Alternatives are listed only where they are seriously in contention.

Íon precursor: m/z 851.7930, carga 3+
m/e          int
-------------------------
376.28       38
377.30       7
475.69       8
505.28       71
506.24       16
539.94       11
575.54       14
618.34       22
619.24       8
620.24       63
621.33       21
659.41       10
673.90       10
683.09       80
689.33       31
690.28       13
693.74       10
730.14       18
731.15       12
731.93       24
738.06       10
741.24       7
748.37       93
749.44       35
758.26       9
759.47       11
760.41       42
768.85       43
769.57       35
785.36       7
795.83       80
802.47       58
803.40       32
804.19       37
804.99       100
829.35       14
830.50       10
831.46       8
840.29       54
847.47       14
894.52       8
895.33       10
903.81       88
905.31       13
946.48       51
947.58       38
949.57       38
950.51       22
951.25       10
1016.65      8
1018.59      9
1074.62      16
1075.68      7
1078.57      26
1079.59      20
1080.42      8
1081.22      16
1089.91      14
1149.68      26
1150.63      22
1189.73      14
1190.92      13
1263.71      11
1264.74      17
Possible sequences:
1) (tmt)-AFGIALFEANTDGAVVQDEK(tmt) | confident
Modifications: a TMT 6/10/11-plex tag on the N-terminus and a TMT 6/10/11-plex tag on K20
Chemical formula: C109[13C]8H183N25[15N]2O36
Monoisotopic mass: 2552.3528 Da
Precursor mass error: +1.7 ppm
Explained intensity: 64%
Bond coverage: 15 of 19
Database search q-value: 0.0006
Observed mass: 2552.357 Da
Peptide ends: one end was not made by the enzyme
Order taken from the database: A1-I4, D18-E19
Interpreted peaks: 376.28 is y1; 377.30 is y1 M+1; 505.28 is y2 or b3; 539.94 is b8++; 618.34 is b4; 619.24 is b4 M+1; 620.24 is y3; 621.33 is y3 M+1; 673.90 is b11-H2O++; 683.09 is b11++; 689.33 is b5; 690.28 is b5 M+1; 748.37 is y4; 749.44 is y4 M+1; 768.85 is b13++; 785.36 is b6-NH3; 802.47 is b6; 803.40 is b6 M+1; 804.19 is b14++; 847.47 is y5; 894.52 is b16-H2O++; 903.81 is b16++; 946.48 is y6; 947.58 is y6 M+1; 949.57 is b7; 950.51 is b7 M+1; 1074.62 is y8; 1075.68 is y8 M+1; 1078.57 is b8; 1079.59 is b8 M+1; 1149.68 is b9; 1150.63 is b9 M+1; 1189.73 is y9; 1263.71 is b10

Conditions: The origin of the sample is Paratrimastix pyriformis. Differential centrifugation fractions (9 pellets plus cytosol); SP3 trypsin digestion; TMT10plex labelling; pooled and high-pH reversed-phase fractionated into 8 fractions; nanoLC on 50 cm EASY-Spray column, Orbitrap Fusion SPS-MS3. Sample details: material: cells; tmt channels: differential centrifugation subcellular fractions (LOPIT). Protein digestion was performed with trypsin. Fragment spectra were generated by CID and measured on Orbitrap Fusion. Fragments were measured at unit resolution, so match them within 0.5 m/z.